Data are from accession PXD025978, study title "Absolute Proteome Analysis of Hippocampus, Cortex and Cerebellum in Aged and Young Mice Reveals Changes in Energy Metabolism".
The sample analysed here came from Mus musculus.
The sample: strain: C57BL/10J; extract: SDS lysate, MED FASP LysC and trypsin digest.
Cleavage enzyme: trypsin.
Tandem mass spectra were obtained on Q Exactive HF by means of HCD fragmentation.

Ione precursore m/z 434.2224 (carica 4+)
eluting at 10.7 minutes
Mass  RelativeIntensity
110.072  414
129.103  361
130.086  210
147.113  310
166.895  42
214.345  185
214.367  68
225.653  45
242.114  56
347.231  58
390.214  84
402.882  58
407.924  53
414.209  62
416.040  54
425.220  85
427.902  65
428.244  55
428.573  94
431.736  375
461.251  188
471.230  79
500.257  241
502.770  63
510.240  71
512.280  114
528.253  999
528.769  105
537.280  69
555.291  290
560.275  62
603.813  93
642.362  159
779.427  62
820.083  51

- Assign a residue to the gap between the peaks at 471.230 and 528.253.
  The match is glycine (G): gap 57.023, residue mass 57.021.

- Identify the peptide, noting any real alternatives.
  GRAEGGPSTAAHSAHTVK (confidence 99%)

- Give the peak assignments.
  immonium H 110.07, y(1)-H2O 129.10, y(1)-NH3 130.09, y(1) 147.11, int. GPS 242.11, y(3) 347.23, y(7) 2+ 390.21, y(12) 3+ 402.88, b(4) 414.21, y(9) 2+ 461.25, b(5) 471.23, a(6) 500.26, y(10)-H2O 2+ 502.77, b(6)-H2O 510.24, b(6) 528.25, y(11) 2+ 555.29, y(12) 2+ 603.81, y(6) 642.36, y(7) 779.43

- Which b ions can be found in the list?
  b4, b5 and b6.

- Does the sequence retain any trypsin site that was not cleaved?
  The count is 1, after R2.

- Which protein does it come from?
  Deubiquitinating protein VCPIP1 (Vcpip1, Q8CDG3), residues 852 to 869.

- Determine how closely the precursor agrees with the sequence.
  The calculated m/z comes out at 434.2224, for an error of 0.0 ppm.